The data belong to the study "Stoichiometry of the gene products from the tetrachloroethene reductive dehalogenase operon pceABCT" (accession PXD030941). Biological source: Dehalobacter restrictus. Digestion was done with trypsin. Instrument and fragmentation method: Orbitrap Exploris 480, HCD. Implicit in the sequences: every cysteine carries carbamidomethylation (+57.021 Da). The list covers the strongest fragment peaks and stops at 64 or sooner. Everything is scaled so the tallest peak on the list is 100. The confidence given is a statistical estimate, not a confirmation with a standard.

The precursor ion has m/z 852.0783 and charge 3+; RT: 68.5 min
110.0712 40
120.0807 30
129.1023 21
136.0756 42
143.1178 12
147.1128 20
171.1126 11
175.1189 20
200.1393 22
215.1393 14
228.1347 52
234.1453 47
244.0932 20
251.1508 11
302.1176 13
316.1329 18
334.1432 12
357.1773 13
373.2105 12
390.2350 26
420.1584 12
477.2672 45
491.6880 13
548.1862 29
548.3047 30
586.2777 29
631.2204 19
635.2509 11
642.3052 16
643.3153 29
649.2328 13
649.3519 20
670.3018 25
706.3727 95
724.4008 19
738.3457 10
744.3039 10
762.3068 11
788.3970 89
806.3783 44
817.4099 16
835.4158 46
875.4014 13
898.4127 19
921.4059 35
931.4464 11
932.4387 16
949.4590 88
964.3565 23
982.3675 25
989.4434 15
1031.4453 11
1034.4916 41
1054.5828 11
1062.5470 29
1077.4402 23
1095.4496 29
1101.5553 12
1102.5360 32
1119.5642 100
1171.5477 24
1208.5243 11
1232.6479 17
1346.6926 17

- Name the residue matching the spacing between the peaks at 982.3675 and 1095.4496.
  The spacing comes out at 113.0821. That corresponds to leucine or isoleucine (L/I), residue mass 113.0841.

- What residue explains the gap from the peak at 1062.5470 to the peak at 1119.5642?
  Observed 57.0172, residue mass 57.0215, matched to glycine (G).

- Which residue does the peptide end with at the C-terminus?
  K (lysine).

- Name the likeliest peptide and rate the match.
  VSM[Oxidation]PGM[Oxidation]MDTILNLGLNEGTASGVSK
ID confidence: fairly high
Not ruled out: VSM[Oxidation]PGMM[Oxidation]DTILNLGLNEGTASGVSK [very low]
Localization is not certain.

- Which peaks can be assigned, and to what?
  1119.5642 = y12; 706.3727 = y8; 949.4590 = y10; 228.1347 = LN internal; 234.1453 = y2; 835.4158 = y9; 477.2672 = y5; 1102.5360 = y12-NH3; 548.3047 = y6; 548.1862 = PGM[Oxidation]MD internal; 1095.4496 = b10; 1062.5470 = y11; 390.2350 = y4; 982.3675 = b9; 964.3565 = b9-H2O; 1077.4402 = b10-H2O; 200.1393 = LN-CO internal; 129.1023 = y1-H2O; 649.3519 = y7; 147.1128 = y1; 244.0932 = NE internal; 316.1329 = b3-H2O; 1346.6926 = y14; 1232.6479 = y13; 817.4099 = y9-H2O; 932.4387 = y10-NH3; 215.1393 = TI internal; 357.1773 = LNE internal; 649.2328 = PGM[Oxidation]MDT internal; 302.1176 = M[Oxidation]PG internal; 334.1432 = b3; 1101.5553 = y12-H2O; 373.2105 = y4-NH3; 143.1178 = LG-CO internal; 931.4464 = y10-H2O; 171.1126 = LG internal; 635.2509 = b6

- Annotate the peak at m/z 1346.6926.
  m/z 1346.6926 is y14: the last 14 residues (NLGLNEGTASGVSK), charge 1+.

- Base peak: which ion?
  At m/z 1119.5642: y12, corresponding to the last 12 residues (GLNEGTASGVSK), charge 1+.

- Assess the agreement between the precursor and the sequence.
  Referenced to the computed m/z of 852.0781, the error is +0.2 ppm.

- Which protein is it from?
  Pyruvate, phosphate dikinase (GQ588_03370, A0A857DGC1), residues 99 to 123.